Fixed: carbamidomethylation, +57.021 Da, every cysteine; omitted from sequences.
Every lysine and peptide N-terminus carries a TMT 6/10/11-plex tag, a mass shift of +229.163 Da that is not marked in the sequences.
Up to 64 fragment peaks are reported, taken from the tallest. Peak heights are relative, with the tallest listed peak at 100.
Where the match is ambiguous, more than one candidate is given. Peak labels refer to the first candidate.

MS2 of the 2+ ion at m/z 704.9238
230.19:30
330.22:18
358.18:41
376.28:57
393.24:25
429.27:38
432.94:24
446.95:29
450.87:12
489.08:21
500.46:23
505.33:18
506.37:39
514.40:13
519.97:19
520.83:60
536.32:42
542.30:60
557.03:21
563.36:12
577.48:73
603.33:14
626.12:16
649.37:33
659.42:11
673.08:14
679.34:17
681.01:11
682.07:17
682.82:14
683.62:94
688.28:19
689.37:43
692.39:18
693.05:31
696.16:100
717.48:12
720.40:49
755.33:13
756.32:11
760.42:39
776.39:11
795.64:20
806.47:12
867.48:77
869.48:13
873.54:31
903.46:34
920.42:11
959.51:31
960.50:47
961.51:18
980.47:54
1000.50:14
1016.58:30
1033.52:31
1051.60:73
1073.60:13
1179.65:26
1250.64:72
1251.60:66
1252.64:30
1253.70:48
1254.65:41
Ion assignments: 376.28 y1, 536.32 y2, 649.37 y3, 720.40 y4, 867.48 y5, 980.47 y6, 1051.60 y7, 358.18 b1, 429.27 b2, 542.30 b3, 689.37 b4, 760.42 b5, 873.54 b6, 1033.52 b7, 330.22 a1, 514.40 a3, 696.16 prec-18(2+)
Rank 1: QALFALCK [firm]
Elemental formula: C59[13C]8H111N13[15N]2O15S | Backbone bonds with an ion: 7 of 7 | Source protein: Serine-protein kinase ATM (ATM, Q13315)

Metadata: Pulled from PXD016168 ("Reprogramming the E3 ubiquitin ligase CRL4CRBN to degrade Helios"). Sample origin: Homo sapiens. The sample: run type: fraction series; strain: Jurkat; material: cells; health: T-cell acute lymphoblastic leukemia cell line; time: 4 hours; tmt channels: vehicle (DMSO) x3, ALV1 1 µM, ALV2 1 µM; fraction: 4. The enzyme used for digestion was trypsin. The instrument in this experiment was Orbitrap Fusion Lumos; ions were fragmented by CID. Fragment masses are of low resolution, good to about 0.5 m/z.